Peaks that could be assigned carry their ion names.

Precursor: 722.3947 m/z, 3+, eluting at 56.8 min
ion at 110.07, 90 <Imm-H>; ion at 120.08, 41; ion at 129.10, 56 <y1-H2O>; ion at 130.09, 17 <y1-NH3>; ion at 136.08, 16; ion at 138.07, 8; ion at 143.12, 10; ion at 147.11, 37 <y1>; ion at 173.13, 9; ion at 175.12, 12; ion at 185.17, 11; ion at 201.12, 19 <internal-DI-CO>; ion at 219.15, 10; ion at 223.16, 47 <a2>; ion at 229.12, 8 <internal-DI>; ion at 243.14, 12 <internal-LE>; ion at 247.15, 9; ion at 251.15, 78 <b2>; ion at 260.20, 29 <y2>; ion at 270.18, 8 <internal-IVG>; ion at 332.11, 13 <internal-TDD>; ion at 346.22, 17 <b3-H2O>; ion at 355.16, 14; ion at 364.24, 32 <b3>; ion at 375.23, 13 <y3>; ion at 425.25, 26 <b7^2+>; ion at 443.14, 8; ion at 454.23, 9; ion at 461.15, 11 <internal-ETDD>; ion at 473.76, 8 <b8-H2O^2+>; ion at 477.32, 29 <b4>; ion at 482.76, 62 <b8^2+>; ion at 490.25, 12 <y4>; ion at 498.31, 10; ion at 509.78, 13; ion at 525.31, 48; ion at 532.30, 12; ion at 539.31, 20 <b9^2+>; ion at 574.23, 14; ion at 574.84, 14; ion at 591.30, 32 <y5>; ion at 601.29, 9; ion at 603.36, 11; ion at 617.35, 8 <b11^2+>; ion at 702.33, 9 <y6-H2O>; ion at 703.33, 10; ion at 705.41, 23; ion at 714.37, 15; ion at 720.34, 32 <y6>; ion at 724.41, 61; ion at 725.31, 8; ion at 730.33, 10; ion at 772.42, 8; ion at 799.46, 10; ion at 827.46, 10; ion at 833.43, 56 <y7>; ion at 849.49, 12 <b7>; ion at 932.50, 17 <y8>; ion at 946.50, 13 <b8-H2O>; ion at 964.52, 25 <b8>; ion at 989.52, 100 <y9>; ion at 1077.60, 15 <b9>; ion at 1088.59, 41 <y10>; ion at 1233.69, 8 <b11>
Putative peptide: HLILKEDDIVGVLETDDIK (near certain)
PTMs: none; Calculated monoisotopic mass: 2164.1627 Da; Mass error: -0.2 ppm; Bond coverage: 15 of 18; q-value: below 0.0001; Residues the ladder does not order: H1-L2, K5-D7

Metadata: Enzyme used for proteolysis: trypsin. Tandem mass spectra were obtained by HCD.